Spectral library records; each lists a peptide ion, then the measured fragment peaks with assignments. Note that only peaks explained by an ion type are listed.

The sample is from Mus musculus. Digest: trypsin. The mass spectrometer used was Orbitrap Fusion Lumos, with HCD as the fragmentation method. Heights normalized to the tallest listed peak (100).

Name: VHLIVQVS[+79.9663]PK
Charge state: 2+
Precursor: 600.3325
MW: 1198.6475
|peak_mz|Relative|Ion|
|-----|-----|-----|
|110.071|34|H immonium|
|129.102|42|y1-H2O+|
|130.086|7|y1-NH3+|
|147.113|12|y1+|
|209.140|14|a2+|
|226.153|6|y2-H2O+|
|237.134|100|b2+|
|244.165|30|y2+|
|251.149|15|internal HL|
|341.220|21|internal IVQ|
|350.218|56|b3+|
|412.258|14|y4-H3PO4+|
|463.305|10|b4+|
|501.809|42|y9-H3PO4++|
|550.797|20|y9++|
|551.342|34|precursor-H3PO4++|
|639.381|16|y6-H3PO4+|
|737.355|18|y6+|
|752.467|36|y7-H3PO4+|
|850.444|19|y7+|
|865.551|88|y8-H3PO4+|
|963.529|41|y8+|
Posterior probability: 99%